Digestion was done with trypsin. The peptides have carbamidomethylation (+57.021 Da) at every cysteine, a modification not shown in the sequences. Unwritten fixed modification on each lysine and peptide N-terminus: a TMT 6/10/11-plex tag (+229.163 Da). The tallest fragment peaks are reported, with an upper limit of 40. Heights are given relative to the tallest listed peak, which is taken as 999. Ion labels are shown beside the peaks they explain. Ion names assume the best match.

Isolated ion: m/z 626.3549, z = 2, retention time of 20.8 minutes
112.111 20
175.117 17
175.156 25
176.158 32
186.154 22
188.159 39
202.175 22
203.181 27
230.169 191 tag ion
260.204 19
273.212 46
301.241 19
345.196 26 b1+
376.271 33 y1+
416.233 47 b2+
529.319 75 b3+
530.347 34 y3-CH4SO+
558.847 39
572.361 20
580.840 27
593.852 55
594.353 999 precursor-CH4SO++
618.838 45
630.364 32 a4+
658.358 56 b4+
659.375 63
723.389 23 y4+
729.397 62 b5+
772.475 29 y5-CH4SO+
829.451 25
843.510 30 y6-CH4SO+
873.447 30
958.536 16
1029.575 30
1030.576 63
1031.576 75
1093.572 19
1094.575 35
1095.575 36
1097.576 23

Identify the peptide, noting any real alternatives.
DALEAM(ox)K [0.99]

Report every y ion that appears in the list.
y1 and y4.

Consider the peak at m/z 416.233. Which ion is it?
The peak at m/z 416.233 is b2+: the first 2 residues (DA), charge 1+.